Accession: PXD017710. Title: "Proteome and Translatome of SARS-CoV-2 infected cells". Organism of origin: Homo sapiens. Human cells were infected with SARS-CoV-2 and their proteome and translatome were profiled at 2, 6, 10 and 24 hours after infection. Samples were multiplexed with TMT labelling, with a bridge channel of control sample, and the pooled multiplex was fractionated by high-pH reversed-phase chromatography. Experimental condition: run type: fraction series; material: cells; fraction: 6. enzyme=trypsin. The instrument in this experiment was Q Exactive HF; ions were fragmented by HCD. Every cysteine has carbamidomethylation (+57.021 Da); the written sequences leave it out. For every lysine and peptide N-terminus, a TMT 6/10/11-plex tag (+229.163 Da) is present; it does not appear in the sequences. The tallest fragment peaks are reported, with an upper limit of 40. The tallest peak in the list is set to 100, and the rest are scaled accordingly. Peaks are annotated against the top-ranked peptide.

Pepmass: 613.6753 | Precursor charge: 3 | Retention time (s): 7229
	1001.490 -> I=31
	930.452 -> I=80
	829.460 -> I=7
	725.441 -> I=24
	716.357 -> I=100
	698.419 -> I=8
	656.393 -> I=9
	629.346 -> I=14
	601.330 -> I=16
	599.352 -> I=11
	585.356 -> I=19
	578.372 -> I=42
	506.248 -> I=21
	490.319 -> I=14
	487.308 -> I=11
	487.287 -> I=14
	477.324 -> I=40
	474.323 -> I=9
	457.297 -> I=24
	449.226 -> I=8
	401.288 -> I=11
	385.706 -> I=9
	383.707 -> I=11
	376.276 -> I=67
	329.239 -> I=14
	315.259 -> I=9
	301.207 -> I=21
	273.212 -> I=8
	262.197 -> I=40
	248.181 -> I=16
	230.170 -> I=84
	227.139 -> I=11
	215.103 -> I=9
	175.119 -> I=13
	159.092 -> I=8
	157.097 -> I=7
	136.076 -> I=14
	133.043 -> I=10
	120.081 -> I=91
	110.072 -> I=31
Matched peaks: y1 at 376.28, y2 at 477.32, y3 at 578.37, y4 at 725.44, b1 at 301.21, b2 at 487.29, b3 at 601.33, b4 at 716.36, b6 at 930.45, b7 at 1001.49, a1 at 273.21, int. DV at 215.10, imm F at 120.08, imm W at 159.09, tag ion at 230.17
ID: AWNDVDALFTTK
Certainty: very strong, 99%
Could also be: nothing close
Modifications: only the fixed ones | Molecular formula: C79[13C]8H133N17[15N]2O24 | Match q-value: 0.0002 | Protein: Spermatogenesis-defective protein 39 homolog (VIPAS39, Q9H9C1)